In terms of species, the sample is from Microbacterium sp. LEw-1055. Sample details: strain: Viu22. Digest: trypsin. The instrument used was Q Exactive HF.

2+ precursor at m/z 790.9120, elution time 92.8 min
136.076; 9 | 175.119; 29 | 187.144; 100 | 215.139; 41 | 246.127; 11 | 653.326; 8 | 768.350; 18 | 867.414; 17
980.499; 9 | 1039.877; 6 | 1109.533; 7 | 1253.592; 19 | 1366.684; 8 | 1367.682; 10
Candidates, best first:
#1 TILGSELVDVTYDR, near certain, 99%
Modifications: none | Formula: C69H113N17O25 | Precursor mass error: +0.1 ppm | Explained intensity: 94% | Bonds covered: 8 of 13 | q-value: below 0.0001 | Neutral mass: 1579.809 Da | Order taken from the database: T1-I2, G4-S5, V10-D13
Assigned peaks: a2 = 187.144; b2 = 215.139; y1 = 175.119; y11 = 1253.592; y6 = 768.350; y7 = 867.414; y12 13C = 1367.682; imm Y = 136.076; y8 = 980.499; y12 = 1366.684; y5 = 653.326; y9 = 1109.533